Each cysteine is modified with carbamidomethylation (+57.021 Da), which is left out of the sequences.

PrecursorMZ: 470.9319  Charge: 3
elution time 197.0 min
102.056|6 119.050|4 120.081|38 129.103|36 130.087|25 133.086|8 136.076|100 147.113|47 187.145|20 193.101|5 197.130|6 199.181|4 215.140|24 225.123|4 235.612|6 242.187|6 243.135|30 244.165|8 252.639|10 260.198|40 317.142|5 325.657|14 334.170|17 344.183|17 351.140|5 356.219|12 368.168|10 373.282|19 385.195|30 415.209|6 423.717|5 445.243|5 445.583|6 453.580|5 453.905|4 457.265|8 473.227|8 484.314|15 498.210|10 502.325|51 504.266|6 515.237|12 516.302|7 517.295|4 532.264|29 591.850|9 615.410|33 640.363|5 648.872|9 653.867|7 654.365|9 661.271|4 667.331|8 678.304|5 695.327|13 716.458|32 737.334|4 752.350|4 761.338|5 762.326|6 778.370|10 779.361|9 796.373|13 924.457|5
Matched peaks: E immonium = 102.06, F immonium = 120.08, y1-H2O = 129.10, y1-NH3 = 130.09, Y immonium = 136.08, y1 = 147.11, y3^2+ = 187.15, b3^2+ = 193.10, TI-H2O internal = 197.13, TI internal = 215.14, IE-H2O internal = 225.12, y2-H2O = 242.19, IE internal = 243.14, y2 = 260.20, TIE internal = 344.18, IEI internal = 356.22, b3-NH3 = 368.17, y3 = 373.28, b3 = 385.20, TIEI internal = 457.27, y4-H2O = 484.31, y4 = 502.33, a4 = 504.27, b4-NH3 = 515.24, b4 = 532.26, y9^2+ = 591.85, y5 = 615.41, y10-NH3^2+ = 640.36, y10^2+ = 648.87, a5 = 667.33, b5-NH3 = 678.30, b5 = 695.33, y6 = 716.46, b6-H2O = 778.37, b6 = 796.37
Plausible peptides: {"NNRFYTIEILK": "confident, 99%"}
Monoisotopic mass: 1409.7667 Da | Mass error: +5.1 ppm | Bond coverage: 10 of 10 | Protein: Prolactin-inducible protein (PIP, P12273) | Residues: 134-144

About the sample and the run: This one is from Homo sapiens. Sample conditions: material: colorectal tissue, microdissected cells (FFPE); clinical group: cancer. Peptides were produced with trypsin as the protease. The data were collected using HCD fragmentation.